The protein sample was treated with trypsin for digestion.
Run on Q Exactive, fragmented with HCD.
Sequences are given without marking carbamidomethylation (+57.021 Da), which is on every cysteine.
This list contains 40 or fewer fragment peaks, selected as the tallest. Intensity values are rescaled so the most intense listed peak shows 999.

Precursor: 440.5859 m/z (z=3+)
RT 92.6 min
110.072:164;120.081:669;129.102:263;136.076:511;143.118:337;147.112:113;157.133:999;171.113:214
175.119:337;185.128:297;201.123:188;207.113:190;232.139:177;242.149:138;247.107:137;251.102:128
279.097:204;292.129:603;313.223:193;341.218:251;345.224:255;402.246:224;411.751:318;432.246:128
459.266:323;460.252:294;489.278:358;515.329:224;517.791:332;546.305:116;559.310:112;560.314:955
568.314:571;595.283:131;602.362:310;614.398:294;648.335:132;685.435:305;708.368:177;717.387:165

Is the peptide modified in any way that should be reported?
None.

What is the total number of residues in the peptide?
Number of residues: 12.

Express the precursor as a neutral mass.
1318.736 Da, where the mass equals 3 times (m/z − 1.00728).

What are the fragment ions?
175.119 -> y1 +R, 402.246 -> y3 +IN, 515.329 -> y4 +L, 614.398 -> y5 +V, 685.435 -> y6 +A, 411.751 -> y7++ +H, 517.791 -> y9++ +PD, 568.314 -> y10++ +T, 185.128 -> b2 +AI, 559.310 -> y10-H2O++, 157.133 -> a2, 341.218 -> int(LIN), 110.072 -> imm(H)

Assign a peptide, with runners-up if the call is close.
AITPDHAVLINR [high]

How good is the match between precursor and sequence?
That is an error of +0.1 ppm, since the calculated m/z is 440.5859.